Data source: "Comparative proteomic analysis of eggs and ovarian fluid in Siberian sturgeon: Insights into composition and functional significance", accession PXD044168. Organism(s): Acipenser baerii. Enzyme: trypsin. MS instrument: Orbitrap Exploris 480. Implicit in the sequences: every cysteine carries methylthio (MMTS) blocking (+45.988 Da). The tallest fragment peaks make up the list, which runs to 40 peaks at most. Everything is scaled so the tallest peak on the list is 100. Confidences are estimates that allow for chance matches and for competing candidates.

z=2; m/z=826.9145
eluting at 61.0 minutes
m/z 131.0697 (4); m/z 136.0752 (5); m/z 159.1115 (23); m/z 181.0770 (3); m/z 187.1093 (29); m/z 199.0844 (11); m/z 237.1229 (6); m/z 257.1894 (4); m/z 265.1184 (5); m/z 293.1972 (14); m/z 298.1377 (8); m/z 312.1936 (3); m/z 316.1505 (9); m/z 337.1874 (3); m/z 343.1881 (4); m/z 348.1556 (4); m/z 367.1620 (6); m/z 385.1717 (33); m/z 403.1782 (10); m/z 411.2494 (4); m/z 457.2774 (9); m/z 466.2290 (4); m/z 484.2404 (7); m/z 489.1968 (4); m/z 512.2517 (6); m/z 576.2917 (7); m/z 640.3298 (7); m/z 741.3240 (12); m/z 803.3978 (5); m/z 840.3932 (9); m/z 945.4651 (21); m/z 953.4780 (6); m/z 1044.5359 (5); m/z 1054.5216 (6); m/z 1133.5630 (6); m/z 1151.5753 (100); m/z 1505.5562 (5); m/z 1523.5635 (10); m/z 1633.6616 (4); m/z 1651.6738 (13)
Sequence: SVESVPTLVNDYMAK
Assignment confidence: 0.99
Mods: none
Chemical formula: C72H117N17O25S
Theoretical neutral mass: 1651.8127 Da
Mass error: +1.0 ppm
Share of listed intensity explained: 66%
Observed mass: 1651.814 Da
Ion assignments: 136.0752 (immonium Y); 159.1115 (a2); 187.1093 (b2); 298.1377 (b3-H2O); 312.1936 (int. PTL); 316.1505 (b3); 385.1717 (b4-H2O); 403.1782 (b4); 484.2404 (b5-H2O); 512.2517 (y4); 576.2917 (y10(2+)); 640.3298 (int. PTLVND); 741.3240 (y6); 840.3932 (y7); 953.4780 (y8); 1054.5216 (y9); 1133.5630 (y10-H2O); 1151.5753 (y10)